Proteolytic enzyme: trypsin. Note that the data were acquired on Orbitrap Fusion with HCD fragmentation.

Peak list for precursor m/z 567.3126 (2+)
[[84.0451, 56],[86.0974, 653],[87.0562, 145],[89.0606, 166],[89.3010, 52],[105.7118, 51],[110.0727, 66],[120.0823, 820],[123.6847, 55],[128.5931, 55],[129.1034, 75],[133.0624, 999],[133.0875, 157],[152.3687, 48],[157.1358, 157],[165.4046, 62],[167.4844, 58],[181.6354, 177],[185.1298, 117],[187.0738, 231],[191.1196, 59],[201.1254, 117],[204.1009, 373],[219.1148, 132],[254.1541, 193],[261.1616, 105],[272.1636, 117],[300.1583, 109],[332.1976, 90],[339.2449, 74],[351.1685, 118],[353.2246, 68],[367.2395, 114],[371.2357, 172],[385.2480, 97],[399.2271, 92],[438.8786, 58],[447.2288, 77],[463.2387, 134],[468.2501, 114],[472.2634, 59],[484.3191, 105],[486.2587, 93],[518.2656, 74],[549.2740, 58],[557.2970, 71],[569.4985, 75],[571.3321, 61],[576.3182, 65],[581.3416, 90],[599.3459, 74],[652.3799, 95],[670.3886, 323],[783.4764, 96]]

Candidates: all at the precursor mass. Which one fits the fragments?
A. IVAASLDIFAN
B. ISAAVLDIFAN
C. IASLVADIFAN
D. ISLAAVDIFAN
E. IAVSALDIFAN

C
Count the b and y ions that match: 5 for A, 7 for B, 9 for C, 7 for D and 7 for E.

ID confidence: secure, 99%
Annotated peaks: [(133.0624, "y(1)"), (120.0823, "F immonium"), (86.0974, "L/I immonium"), (204.1009, "y(2)"), (670.3886, "b(7)"), (187.0738, "y(2)-NH3"), (254.1541, "b(3)-H2O"), (371.2357, "internal-ASLV"), (157.1358, "a(2)"), (87.0562, "N immonium"), (219.1148, "internal-FA"), (351.1685, "y(3)"), (185.1298, "b(2)"), (201.1254, "internal-SL"), (272.1636, "b(3)"), (367.2395, "b(4)-H2O"), (300.1583, "internal-ADI"), (484.3191, "b(5)"), (261.1616, "internal-IF"), (385.2480, "b(4)"), (783.4764, "b(8)"), (652.3799, "b(7)-H2O"), (399.2271, "internal-LVAD"), (447.2288, "y(4)-NH3"), (191.1196, "internal-FA-CO")]